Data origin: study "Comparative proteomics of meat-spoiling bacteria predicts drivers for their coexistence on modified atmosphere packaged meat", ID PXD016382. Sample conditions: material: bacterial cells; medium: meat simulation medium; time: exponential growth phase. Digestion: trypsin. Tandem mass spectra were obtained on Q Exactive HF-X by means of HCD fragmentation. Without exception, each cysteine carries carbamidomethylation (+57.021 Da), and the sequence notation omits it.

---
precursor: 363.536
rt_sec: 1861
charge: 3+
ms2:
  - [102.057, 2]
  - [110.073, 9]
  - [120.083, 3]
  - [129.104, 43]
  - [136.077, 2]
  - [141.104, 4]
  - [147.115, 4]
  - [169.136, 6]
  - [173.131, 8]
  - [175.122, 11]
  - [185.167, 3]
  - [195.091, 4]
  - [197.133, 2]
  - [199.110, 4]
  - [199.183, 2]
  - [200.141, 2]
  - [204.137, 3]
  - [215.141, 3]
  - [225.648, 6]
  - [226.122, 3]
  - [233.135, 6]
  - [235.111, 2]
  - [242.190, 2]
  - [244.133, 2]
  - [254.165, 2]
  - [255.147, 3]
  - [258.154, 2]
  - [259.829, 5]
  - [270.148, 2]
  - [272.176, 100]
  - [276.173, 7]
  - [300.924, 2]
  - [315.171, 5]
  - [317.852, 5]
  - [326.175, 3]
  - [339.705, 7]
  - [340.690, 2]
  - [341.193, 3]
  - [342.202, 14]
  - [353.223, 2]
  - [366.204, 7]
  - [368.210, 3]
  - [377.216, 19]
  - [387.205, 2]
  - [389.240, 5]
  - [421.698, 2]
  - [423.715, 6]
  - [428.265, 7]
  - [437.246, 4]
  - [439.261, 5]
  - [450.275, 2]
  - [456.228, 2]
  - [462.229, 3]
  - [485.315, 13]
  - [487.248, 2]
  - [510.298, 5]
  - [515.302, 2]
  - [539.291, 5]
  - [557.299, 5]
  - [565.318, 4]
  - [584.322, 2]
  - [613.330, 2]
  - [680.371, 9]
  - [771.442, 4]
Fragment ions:
* 175.122 = y1
* 272.176 = y2
* 387.205 = y3
* 515.302 = y4
* 258.154 = y4++
* 254.165 = y2-H2O
* 255.147 = y2-NH3
* 584.322 = y5-H2O
* 102.057 = immonium E
Proposed sequence: MIEISKDPR
Chance of being right: 0.55
Measured neutral mass: 1087.586 Da